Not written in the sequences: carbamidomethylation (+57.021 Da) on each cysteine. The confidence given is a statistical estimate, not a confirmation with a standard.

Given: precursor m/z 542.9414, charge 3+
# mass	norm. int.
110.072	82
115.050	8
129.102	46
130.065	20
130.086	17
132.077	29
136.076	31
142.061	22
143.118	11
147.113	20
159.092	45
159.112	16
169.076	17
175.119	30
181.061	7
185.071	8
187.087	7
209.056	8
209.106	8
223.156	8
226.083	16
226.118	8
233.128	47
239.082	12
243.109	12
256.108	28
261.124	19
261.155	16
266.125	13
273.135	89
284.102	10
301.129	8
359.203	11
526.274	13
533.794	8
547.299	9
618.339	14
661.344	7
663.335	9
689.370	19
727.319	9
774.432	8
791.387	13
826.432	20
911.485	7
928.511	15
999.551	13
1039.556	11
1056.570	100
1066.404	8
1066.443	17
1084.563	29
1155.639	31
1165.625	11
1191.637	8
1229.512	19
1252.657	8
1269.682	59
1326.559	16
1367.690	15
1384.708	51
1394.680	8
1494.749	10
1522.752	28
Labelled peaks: 110.072 = immonium H, 136.076 = immonium Y, 175.119 = y1, 226.083 = b2-NH3, 243.109 = b2, 266.125 = internal GAH, 359.203 = y3, 661.344 = y5-NH3, 774.432 = y6-NH3, 911.485 = y7-NH3, 928.511 = y7, 999.551 = y8, 1056.570 = y9, 1155.639 = y10, 1252.657 = y11-NH3, 1269.682 = y11, 1367.690 = y12-NH3, 1384.708 = y12, 1494.749 = y13-H2O
Ranking: {"NQDNVGAHIYRPSR": "99%"}
PTMs: none
Formula: C68H107N25O22
Calculated mass: 1625.8023 Da
Share of listed intensity explained: 39%
Cleavages seen: 8 of 13
Order not fixed by the main ion series: N1-Q2, H8-R11, P12-S13

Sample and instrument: Species in the dataset: Spodoptera frugiperda and Trichoplusia ni. Sample details: strain: Sf21; material: cells; extract: tryptic peptides, high pH reversed-phase prefractionated; method: MaxQuant Andromeda peak list, HCD FTMS. Protein cleavage by trypsin. Multiply charged fragments may be listed at their singly charged m/z, since the data were charge-deconvoluted.